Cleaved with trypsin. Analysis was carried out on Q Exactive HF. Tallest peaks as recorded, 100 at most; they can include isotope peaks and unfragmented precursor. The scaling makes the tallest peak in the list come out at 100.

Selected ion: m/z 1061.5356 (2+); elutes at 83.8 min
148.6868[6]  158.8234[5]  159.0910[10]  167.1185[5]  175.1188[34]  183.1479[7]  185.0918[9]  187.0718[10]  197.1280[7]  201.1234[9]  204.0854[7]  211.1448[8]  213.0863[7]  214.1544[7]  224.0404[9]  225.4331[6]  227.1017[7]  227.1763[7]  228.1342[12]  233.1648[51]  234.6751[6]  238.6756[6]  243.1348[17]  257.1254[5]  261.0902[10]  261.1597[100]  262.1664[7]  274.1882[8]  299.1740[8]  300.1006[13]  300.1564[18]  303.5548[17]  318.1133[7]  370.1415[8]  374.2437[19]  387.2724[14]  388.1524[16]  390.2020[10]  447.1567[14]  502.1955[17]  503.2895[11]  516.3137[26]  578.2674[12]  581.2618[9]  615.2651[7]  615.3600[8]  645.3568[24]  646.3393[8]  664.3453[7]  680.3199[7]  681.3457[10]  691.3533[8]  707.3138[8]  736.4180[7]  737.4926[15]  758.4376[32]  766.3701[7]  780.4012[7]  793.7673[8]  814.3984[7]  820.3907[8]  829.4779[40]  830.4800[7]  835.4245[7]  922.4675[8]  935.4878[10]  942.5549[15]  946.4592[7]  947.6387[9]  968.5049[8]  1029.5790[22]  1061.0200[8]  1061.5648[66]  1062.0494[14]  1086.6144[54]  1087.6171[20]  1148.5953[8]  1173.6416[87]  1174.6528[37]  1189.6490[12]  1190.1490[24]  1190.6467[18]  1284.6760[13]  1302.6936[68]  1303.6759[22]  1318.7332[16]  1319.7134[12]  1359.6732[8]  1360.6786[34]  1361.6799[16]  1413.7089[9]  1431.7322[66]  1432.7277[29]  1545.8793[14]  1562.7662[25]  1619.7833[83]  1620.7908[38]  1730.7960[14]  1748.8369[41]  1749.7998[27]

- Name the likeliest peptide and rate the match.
  FLIEGMEESGSLALEELVR
How sure: firm, 99%

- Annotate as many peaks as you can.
  175.1188  y1
187.0718  internal-EG
201.1234  internal-SL
227.1763  internal-LI
233.1648  a2
243.1348  internal-IE
261.0902  internal-ME
261.1597  b2
274.1882  y2
300.1006  internal-EGM-H2O
300.1564  internal-IEG
318.1133  internal-EGM
374.2437  b3
387.2724  y3
447.1567  internal-EGME
503.2895  b4
516.3137  y4
645.3568  y5
691.3533  b6
758.4376  y6
820.3907  b7
829.4779  y7
830.4800  y7 M+1
922.4675  y17-H2O^2+
942.5549  y8
1029.5790  y9
1086.6144  y10
1087.6171  y10 M+1
1173.6416  y11
1174.6528  y11 M+1
1284.6760  y12-H2O
1302.6936  y12
1413.7089  y13-H2O
1431.7322  y13
1432.7277  y13 M+1
1562.7662  y14
1619.7833  y15
1620.7908  y15 M+1
1730.7960  y16-H2O
1748.8369  y16

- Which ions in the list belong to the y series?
  y1, y2, y3, y4, y5, y6, y7, y8, y9, y10, y11, y12, y13, y14, y15 and y16.

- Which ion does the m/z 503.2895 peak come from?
  The peak at m/z 503.2895 comes from b4, that is, the first 4 residues (FLIE), charge 1+.